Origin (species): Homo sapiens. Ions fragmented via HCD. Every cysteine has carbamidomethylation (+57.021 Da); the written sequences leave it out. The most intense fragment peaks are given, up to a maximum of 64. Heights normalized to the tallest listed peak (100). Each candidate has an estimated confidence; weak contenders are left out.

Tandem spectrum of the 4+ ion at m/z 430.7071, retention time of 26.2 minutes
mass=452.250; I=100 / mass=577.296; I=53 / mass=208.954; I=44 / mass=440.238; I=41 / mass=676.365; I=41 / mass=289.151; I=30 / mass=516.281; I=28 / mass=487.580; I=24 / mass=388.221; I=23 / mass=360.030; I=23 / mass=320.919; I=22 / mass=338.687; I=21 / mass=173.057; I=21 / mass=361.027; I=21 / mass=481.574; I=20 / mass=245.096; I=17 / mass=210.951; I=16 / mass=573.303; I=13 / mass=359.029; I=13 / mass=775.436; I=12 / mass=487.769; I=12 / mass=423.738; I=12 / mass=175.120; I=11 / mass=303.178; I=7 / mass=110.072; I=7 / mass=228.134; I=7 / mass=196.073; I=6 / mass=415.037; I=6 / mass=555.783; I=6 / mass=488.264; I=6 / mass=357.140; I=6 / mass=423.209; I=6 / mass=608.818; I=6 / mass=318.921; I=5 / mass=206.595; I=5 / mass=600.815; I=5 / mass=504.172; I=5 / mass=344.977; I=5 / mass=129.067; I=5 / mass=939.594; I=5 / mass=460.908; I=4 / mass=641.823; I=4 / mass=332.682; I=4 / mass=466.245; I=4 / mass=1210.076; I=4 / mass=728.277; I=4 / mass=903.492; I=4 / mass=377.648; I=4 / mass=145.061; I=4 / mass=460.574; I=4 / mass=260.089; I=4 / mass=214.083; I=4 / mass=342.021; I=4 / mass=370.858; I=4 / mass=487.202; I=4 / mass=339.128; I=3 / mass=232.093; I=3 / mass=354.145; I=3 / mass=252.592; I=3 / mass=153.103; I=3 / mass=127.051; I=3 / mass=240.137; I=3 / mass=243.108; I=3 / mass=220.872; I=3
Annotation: y1 (175.120); y2 (303.178); y3 (440.238); y4 (577.296); y4^2 (289.151); y5 (676.365); y5^2 (338.687); y6 (775.436); y6^2 (388.221); y7^2 (423.738); y8 (903.492); y8^2 (452.250); y9^2 (487.769); y10^2 (516.281); y11^2 (573.303); y12^2 (608.818); y14^3 (487.580); b2 (173.057); b3 (260.089); b4 (357.140); b5 (504.172); y3-17 (423.209); b4-18 (339.128); b8-18 (728.277); a2 (145.061); a3 (232.093); internal-GA (129.067); internal-GAV (228.134); internal-ANG (243.108); internal-PM(+15.99) (245.096); internal-PM(+15.99)ANG (487.202); immonium H (110.072)
Candidate peptides:
- DGSPM(+15.99)ANGAGAVVHHQR - 0.99
Modified residues: oxidation on M5; Elemental formula: C69H110N26O24S; Source protein: Epsin-3 (EPN3, Q9H201); Taxon: Homo sapiens